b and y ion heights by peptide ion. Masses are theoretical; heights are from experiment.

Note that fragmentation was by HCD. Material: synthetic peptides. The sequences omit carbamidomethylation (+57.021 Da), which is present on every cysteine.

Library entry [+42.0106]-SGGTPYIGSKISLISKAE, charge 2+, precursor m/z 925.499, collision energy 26
244.0928 = 33 b3
345.1405 = 51 b4
347.1925 = 18 y3
434.2245 = 56 y4
442.1932 = 7 b5
547.3086 = 17 y5
605.2566 = 20 b6
718.3406 = 16 b7
747.4247 = 20 y7
753.4323 = 100 y14 2+
803.9562 = 13 y15 2+
816.4538 = 8 b16 2+
851.9724 = 60 b17 2+
860.5088 = 7 y8
860.9776 = 13 y17 2+
1103.5731 = 15 b11
1132.6572 = 45 y11
1190.6052 = 6 b12
1245.7413 = 18 y12
1303.6892 = 10 b13
1416.7733 = 17 b14
1505.8574 = 37 y14

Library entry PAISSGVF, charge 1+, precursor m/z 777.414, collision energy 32
169.0972 = 100 b2
282.1812 = 56 b3
369.2133 = 45 b4
456.2453 = 10 b5
496.2402 = 8 y5
513.2667 = 38 b6
612.3351 = 34 b7

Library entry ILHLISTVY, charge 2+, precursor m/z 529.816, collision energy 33
182.0812 = 100 y1
281.1496 = 14 y2
364.2343 = 45 b3
477.3184 = 50 b4
590.4025 = 48 b5
677.4344 = 10 b6
778.4822 = 14 b7
877.5505 = 5 b8

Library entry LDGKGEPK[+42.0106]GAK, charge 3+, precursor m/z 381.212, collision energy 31
147.1128 = 35 y1
218.1499 = 13 y2
271.6685 = 10 y5 2+
275.1714 = 36 y3
414.2347 = 9 b4
428.7480 = 19 y8 2+
445.2769 = 11 y4
457.2587 = 31 y9 2+
471.2562 = 3 b5
514.7722 = 53 y10 2+
542.3297 = 96 y5
600.2988 = 5 b6
671.3723 = 4 y6
728.3937 = 100 y7

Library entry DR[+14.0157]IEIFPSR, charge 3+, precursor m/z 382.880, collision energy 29
175.1190 = 20 y1
180.1055 = 15 y3 2+
253.6397 = 3 y4 2+
262.1510 = 11 y2
264.6425 = 1 b4 2+
286.1510 = 5 b2
310.1818 = 11 y5 2+
359.2037 = 100 y3
399.2350 = 7 b3
506.2722 = 19 y4
528.2776 = 92 b4
619.3562 = 3 y5
641.3617 = 54 b5
788.4301 = 3 b6